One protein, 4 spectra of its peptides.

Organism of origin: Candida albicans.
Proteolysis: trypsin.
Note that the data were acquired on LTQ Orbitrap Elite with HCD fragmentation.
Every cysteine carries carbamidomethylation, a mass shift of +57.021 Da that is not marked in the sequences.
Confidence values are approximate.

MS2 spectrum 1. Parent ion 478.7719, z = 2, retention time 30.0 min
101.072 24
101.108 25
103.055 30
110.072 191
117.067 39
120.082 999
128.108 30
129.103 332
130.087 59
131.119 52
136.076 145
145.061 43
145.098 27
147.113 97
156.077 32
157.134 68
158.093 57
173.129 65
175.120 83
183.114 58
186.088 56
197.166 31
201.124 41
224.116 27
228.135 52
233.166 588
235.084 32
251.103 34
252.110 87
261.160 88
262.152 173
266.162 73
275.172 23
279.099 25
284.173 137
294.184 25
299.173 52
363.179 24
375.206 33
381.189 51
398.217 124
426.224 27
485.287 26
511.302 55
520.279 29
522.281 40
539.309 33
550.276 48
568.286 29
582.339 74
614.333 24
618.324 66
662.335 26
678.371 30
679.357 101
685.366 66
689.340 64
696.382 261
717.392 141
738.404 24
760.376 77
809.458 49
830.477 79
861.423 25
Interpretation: FINAINHK [0.99]
Peak annotations:
101.11: K immonium
110.07: H immonium
120.08: F immonium
129.10: y1-H2O
130.09: y1-NH3
147.11: y1
158.09: int NA-CO
186.09: int NA
224.12: int NH-CO
228.14: int IN
233.17: a2
252.11: int NH
261.16: b2
266.16: y2-H2O
284.17: y2
299.17: int INA
375.21: b3
381.19: y3-NH3
398.22: y3
511.30: y4
582.34: y5
679.36: y6-NH3
696.38: y6

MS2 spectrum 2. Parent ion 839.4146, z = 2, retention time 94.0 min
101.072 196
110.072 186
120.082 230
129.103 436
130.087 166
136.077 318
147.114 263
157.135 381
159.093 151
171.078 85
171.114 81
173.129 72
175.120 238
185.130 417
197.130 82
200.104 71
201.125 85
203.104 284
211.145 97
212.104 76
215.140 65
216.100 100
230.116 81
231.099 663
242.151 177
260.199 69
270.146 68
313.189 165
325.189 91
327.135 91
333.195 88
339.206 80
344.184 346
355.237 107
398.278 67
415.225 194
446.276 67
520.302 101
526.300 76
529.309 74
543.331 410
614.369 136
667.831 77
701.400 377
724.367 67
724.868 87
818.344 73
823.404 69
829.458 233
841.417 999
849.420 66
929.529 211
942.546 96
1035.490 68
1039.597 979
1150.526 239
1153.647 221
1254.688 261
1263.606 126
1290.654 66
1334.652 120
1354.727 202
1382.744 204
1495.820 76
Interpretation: TELAIDDACKDLWK [0.99]
Peak annotations:
129.10: y1-H2O
130.09: y1-NH3
147.11: y1
159.09: W immonium
203.10: a2
231.10: b2
333.20: y2
344.18: b3
415.23: b4
446.28: y3
667.83: y11++
724.37: y12++
724.87: y12++ iso1
849.42: y6
1035.49: y8
1150.53: y9
1263.61: y10
1334.65: y11

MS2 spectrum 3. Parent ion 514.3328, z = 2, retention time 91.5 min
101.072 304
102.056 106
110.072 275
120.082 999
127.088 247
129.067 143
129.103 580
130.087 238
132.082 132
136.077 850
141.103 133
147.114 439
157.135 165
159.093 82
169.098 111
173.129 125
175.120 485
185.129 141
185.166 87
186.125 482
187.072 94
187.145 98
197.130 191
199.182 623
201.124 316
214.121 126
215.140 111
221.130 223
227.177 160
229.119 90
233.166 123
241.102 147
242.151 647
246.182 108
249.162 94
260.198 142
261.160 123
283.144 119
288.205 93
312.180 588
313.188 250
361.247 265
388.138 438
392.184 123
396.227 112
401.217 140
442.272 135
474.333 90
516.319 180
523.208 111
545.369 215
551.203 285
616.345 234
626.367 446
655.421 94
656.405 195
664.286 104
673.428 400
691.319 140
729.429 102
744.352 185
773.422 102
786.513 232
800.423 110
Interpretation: GALIQAITLK [0.99]
Peak annotations:
101.07: a2
129.07: b2
129.10: y1-H2O
130.09: y1-NH3
147.11: y1
242.15: b3
260.20: y2
313.19: int IQA
361.25: y3
474.33: y4
545.37: y5
655.42: y6-H2O
656.41: y6-NH3
673.43: y6
786.51: y7

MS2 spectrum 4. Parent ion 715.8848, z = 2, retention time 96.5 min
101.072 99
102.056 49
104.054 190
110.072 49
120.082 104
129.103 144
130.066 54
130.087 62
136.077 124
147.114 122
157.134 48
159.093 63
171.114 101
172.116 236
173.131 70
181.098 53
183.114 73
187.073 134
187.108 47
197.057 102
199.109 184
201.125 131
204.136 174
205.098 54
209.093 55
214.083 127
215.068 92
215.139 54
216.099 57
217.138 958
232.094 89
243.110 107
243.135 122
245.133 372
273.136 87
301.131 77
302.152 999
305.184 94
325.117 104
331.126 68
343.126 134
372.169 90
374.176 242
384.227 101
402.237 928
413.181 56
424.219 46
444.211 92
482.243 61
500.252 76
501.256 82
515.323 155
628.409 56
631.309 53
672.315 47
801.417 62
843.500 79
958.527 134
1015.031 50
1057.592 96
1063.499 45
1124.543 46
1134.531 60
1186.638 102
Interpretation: MLEVDSQLLPTGK [0.99]
Peak annotations:
101.07: Q immonium
102.06: E immonium
104.05: M immonium
129.10: y1-H2O
130.09: y1-NH3
147.11: y1
171.11: int PT-CO
181.10: int PT-H2O
187.11: y2-NH3
199.11: int PT
204.14: y2
215.14: int LE-CO
216.10: int SQ
217.14: a2
243.14: int LE
245.13: b2
305.18: y3
331.13: int DSQ
374.18: b3
384.23: y4-H2O
402.24: y4
444.21: int DSQL
515.32: y5
628.41: y6
843.50: y8
958.53: y9
1057.59: y10
1186.64: y11

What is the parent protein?
Bifunctional protein GAL10 (GAL10, A0A1D8PCN0).

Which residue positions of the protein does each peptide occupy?
TELAIDDACKDLWK (325-338), GALIQAITLK (380-389), MLEVDSQLLPTGK (545-557), FINAINHK (645-652).

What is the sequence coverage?
covered=45; length=675 residues; coverage=7%